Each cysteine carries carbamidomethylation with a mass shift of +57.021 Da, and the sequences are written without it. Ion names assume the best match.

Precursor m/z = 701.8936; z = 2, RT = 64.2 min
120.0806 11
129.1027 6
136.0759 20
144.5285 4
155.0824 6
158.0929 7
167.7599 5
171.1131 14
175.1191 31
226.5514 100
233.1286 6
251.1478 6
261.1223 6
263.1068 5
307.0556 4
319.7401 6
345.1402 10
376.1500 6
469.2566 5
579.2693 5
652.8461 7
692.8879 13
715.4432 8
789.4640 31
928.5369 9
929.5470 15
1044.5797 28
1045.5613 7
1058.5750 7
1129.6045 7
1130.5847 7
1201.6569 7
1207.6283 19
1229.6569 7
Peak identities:
- y(1), 175.12
- y(7), 789.46
- b(3), 345.14
- b(9), 1058.58
- b(10), 1129.60
- y(1)-NH3, 158.09
- y(8)-NH3, 928.54
- precursor-H2O++, 692.89
- Imm-Y, 136.08
What it could be:
* (+42.01)-SNTLRPYLAAVR | 90%
Mods: acetylation on the N-terminus
Monoisotopic mass: 1401.7728 Da
Share of listed intensity explained: 31%
Cleavages seen: 5 of 11
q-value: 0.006
Precursor neutral mass: 1401.773 Da
Order not fixed by the main ion series: S1-T3, L4-R5, P6-A9

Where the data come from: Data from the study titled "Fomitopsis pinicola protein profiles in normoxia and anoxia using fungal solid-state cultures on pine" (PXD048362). The biological source of the sample is Fomitopsis pinicola. Shotgun proteomics compared the brown-rot fungus Fomitopsis pinicola grown in solid-state culture on pine wood under normoxia (air) and anoxia (nitrogen). The aim was to characterise the molecular changes, including wood-degrading enzymes, induced by each atmosphere. Protein digestion was performed with trypsin. The mass spectrometer used for acquisition was Orbitrap Exploris 480.